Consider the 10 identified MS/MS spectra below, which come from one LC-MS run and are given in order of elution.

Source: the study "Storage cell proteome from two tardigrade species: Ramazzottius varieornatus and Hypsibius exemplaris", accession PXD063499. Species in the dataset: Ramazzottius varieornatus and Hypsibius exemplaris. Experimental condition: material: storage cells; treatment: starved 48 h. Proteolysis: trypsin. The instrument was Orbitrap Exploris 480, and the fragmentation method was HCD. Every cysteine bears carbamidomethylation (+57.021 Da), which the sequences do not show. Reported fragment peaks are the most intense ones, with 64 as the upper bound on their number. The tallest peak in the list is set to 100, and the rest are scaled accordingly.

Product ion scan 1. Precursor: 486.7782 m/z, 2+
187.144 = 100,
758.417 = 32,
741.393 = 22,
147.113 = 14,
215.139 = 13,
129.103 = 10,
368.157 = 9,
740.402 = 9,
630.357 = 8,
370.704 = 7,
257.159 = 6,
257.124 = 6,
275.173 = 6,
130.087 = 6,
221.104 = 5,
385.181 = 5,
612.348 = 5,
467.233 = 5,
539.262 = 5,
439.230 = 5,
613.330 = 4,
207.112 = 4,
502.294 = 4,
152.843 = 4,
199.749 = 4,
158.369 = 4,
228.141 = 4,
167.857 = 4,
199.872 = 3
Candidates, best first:
#1 TIQQQVQK (99%)
Calculated mass: 971.5400 Da
Labelled peaks: a2 187.144, y6 758.417, y6-NH3 741.393, y1 147.113, b2 215.139, y1-H2O 129.103, y5 630.357, y2-H2O 257.159, int(QQ) 257.124, y2 275.173, y1-NH3 130.087, int(QQQ) 385.181, y5-NH3 613.330, y4 502.294

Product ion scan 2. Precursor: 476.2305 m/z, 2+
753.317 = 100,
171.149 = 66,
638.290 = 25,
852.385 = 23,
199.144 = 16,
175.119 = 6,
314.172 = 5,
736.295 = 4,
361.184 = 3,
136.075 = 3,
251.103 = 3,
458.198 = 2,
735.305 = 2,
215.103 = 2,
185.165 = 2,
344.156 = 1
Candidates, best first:
#1 VVDYNGER (99%)
Calculated mass: 950.4458 Da
Labelled peaks: y6 753.317, a2 171.149, y5 638.290, y7 852.385, b2 199.144, y1 175.119, b3 314.172, y6-NH3 736.295, y3 361.184, Imm-Y 136.075, y4-NH3 458.198, y6-H2O 735.305, int(VD) 215.103, y3-NH3 344.156

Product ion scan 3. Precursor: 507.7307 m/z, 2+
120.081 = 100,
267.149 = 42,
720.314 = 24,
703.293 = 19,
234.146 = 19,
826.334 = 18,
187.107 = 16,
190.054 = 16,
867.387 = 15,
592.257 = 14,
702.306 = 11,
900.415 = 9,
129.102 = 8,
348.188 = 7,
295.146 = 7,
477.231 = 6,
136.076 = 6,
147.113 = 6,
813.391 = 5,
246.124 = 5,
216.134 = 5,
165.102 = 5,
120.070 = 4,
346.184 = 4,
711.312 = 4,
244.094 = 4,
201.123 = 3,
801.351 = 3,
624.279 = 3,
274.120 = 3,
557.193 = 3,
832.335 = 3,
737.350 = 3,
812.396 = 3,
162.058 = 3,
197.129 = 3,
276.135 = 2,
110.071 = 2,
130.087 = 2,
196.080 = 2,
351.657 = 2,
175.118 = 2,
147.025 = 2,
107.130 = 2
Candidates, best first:
#1 FFQDENSK (99%)
Calculated mass: 1013.4454 Da
Labelled peaks: Imm-F 120.081, a2 267.149, y6 720.314, y6-NH3 703.293, y2 234.146, y7 867.387, y5 592.257, y6-H2O 702.306, y1-H2O 129.102, y3 348.188, b2 295.146, y4 477.231, y1 147.113, y2-H2O 216.134, int(QD) 244.094, int(FQ) 276.135, y1-NH3 130.087, y6-H2O(2+) 351.657

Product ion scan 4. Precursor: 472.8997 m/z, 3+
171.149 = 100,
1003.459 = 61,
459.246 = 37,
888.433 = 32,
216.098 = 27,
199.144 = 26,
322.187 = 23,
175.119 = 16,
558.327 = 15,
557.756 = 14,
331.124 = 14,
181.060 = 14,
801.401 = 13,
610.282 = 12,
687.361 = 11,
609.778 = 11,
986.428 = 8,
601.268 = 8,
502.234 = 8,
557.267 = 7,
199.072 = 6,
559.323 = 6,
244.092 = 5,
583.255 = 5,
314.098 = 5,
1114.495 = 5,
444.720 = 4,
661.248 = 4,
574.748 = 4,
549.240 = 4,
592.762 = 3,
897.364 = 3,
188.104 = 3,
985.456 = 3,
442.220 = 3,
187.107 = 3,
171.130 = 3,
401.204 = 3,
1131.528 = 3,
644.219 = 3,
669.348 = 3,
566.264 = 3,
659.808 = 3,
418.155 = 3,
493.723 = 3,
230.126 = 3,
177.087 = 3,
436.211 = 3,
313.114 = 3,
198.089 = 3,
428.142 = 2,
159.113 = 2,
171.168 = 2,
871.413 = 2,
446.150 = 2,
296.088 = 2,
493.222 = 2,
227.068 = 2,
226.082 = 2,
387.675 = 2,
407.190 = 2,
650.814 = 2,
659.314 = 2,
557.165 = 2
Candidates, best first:
#1 VVSQDSNEVHFR (99%)
Calculated mass: 1415.6793 Da
Labelled peaks: a2 171.149, y8 1003.459, y3 459.246, y7 888.433, int(SQ) 216.098, b2 199.144, y2 322.187, y1 175.119, y9-NH3(2+) 557.756, int(SQD) 331.124, y6 801.401, y10(2+) 13C 610.282, y5 687.361, y10(2+) 609.778, y8-NH3 986.428, y10-NH3(2+) 601.268, y8(2+) 502.234, int(QD) 244.092, y9-NH3 1114.495, y7(2+) 444.720, int(SQ-CO) 188.104, y8-H2O 985.456, y3-NH3 442.220, int(VS) 187.107, y6(2+) 401.204, y9 1131.528, y5-H2O 669.348, y9(2+) 566.264, int(SQDS) 418.155, y8-NH3(2+) 493.723, y3(2+) 230.126, y7-NH3(2+) 436.211, int(SQD-H2O) 313.114, int(SQ-H2O) 198.089, int(VS-CO) 159.113, y7-NH3 871.413, int(DSNE) 446.150, y11(2+) 659.314

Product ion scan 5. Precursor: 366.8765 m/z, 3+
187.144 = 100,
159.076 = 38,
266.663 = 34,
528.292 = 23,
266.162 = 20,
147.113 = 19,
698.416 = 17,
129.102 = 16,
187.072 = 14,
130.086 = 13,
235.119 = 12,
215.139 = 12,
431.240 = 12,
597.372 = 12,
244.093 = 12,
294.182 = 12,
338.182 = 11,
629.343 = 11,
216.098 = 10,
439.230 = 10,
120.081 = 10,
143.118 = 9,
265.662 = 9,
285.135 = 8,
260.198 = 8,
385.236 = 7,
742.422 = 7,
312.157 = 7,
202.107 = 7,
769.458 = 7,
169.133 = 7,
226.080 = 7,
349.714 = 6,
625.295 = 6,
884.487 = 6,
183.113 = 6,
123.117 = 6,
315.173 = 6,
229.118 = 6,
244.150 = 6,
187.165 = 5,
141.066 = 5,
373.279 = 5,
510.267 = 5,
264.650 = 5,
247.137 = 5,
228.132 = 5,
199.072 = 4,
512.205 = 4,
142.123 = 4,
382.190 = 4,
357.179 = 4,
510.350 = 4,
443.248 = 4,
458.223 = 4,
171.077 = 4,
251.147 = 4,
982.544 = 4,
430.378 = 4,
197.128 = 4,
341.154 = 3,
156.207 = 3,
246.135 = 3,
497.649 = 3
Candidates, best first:
#1 TLDATSHLLK (99%)
Calculated mass: 1097.6081 Da
Labelled peaks: y3(2+) 187.144, y1 147.113, y6 698.416, y1-H2O 129.102, y1-NH3 130.086, b2 215.139, y5 597.372, int(SHL) 338.182, int(TSHL) 439.230, y2 260.198, y7(2+) 385.236, b3-H2O 312.157, y7 769.458, y6(2+) 349.714, y8 884.487, y3 373.279, b2-H2O 197.128

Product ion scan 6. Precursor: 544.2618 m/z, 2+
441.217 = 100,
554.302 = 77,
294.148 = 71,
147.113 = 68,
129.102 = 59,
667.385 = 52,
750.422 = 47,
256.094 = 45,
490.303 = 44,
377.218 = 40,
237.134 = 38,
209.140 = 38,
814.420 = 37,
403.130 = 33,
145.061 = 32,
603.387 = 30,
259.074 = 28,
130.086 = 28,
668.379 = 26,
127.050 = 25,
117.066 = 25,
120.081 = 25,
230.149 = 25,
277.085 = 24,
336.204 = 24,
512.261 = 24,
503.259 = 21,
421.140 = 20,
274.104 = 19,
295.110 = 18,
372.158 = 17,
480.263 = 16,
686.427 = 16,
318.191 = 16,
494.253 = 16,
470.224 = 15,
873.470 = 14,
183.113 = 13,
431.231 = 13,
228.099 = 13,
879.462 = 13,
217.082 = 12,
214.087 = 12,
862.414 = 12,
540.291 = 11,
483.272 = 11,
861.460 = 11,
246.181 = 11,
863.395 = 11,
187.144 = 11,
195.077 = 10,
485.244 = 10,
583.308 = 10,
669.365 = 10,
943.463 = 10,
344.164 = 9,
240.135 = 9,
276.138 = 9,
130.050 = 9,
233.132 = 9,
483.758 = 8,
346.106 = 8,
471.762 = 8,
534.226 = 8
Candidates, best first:
#1 GSEM(ox)ILFM(ox)K (99%)
Calculated mass: 1086.5090 Da
Labelled peaks: y3 441.217, y4 554.302, y2 294.148, y1 147.113, y1-H2O 129.102, y5 667.385, y6-CH4SO 750.422, b3-H2O 256.094, y4-CH4SO 490.303, y3-CH4SO 377.218, y6 814.420, b4-H2O 403.130, b2 145.061, y5-CH4SO 603.387, int(EM(ox)-H2O) 259.074, y1-NH3 130.086, b2-H2O 127.050, a2 117.066, Imm-F 120.081, y2-CH4SO 230.149, int(EM(ox)) 277.085, prec-CH4SO(2+) 512.261, b4 421.140, b3 274.104, int(FM(ox)) 295.110, b5-CH4SO 470.224, y7-CH4SO 879.462, int(SE) 217.082, b6-CH4SO 583.308, y7 943.463, y2-H2O 276.138, b5 534.226

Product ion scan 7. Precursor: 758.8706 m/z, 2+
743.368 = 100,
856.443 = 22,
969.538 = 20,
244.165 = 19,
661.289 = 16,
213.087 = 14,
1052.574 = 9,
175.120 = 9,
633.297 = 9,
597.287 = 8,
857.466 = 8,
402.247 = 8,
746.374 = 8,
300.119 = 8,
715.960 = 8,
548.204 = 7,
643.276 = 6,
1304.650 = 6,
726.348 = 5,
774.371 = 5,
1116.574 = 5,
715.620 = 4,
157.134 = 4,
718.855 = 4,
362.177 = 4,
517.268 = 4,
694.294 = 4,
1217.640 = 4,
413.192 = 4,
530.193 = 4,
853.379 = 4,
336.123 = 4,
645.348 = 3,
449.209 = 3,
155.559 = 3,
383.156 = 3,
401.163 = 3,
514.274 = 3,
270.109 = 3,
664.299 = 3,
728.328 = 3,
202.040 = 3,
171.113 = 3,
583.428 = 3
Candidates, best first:
#1 PDSTM(ox)LIPEDNIR (99%)
Calculated mass: 1515.7239 Da
Labelled peaks: y6 743.368, y7 856.443, y8 969.538, b6 661.289, b2 213.087, y9-CH4SO 1052.574, y1 175.120, b6-CH4SO 597.287, y3 402.247, a7 746.374, b3 300.119, b5 548.204, b6-H2O 643.276, y11 1304.650, y6-NH3 726.348, b7 774.371, y9 1116.574, int(TM(ox)L) 362.177, y4 517.268, y10 1217.640, b5-H2O 530.193, int(STM(ox)) 336.123, int(STM(ox)L) 449.209, b4-H2O 383.156, b4 401.163

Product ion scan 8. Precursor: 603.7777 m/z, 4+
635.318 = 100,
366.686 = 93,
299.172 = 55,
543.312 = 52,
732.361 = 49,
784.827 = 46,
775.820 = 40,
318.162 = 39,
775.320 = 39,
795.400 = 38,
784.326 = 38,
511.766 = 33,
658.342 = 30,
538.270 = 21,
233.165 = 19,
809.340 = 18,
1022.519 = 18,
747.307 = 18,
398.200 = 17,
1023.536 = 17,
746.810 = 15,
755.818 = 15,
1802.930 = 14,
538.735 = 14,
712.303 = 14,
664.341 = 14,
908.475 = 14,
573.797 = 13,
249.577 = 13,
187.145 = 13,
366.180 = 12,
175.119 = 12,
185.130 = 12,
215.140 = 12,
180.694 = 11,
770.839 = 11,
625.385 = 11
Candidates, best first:
#1 DDDGHAVVHQFSDSGLPPFSER (90%)
Calculated mass: 2411.0778 Da
Labelled peaks: y5 635.318, y6(2+) 366.686, y6 732.361, b15(2+) 13C 784.827, b15-NH3(2+) 775.820, y5(2+) 318.162, b15-H2O(2+) 775.320, b15(2+) 784.326, y4 538.270, b8 809.340, b14-NH3(2+) 747.307, b14-H2O(2+) 746.810, b14(2+) 755.818, b13(2+) 712.303, y1 175.119

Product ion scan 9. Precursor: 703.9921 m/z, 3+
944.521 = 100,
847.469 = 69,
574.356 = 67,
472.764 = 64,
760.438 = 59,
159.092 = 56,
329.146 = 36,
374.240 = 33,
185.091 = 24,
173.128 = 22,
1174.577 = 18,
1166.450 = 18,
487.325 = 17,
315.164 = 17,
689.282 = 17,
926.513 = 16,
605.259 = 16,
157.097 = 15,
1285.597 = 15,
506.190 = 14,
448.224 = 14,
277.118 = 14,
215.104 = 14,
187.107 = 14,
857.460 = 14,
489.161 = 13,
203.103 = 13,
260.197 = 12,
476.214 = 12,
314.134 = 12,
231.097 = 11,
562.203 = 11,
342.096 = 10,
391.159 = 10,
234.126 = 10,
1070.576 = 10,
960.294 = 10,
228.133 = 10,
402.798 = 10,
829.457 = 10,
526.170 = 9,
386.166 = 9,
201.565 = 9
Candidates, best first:
#1 VDNFETTEDDPSWSINIK (99%)
Calculated mass: 2108.9538 Da
Labelled peaks: y8 944.521, y7 847.469, y5 574.356, y8(2+) 472.764, y6 760.438, Imm-W 159.092, b3 329.146, y3 374.240, int(PS) 185.091, y10 1174.577, b10 1166.450, y4 487.325, int(SIN) 315.164, b6-NH3 689.282, y8-H2O 926.513, b5 605.259, int(PS-CO) 157.097, y11-H2O 1285.597, int(DNFE) 506.190, int(FE) 277.118, b2 215.104, a2 187.107, int(TT) 203.103, y2 260.197, b4 476.214, int(ET) 231.097, int(NFE) 391.159, int(IN) 228.133, y7-H2O 829.457

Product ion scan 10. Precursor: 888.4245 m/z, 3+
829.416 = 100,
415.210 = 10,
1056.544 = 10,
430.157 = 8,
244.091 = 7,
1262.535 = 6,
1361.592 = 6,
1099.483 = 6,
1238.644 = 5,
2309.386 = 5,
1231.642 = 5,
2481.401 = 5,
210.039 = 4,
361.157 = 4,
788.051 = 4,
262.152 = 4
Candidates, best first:
#1 NEGEVQWQQYVVM(ox)NIPENNISR (90%)
Calculated mass: 2662.2446 Da
Labelled peaks: y7 829.416, y7(2+) 415.210, y9 1056.544, b4 430.157, b2 244.091, b10 1262.535, b11 1361.592, b9 1099.483, y11-CH4SO 1238.644, int(VM(ox)N) 361.157, y2 262.152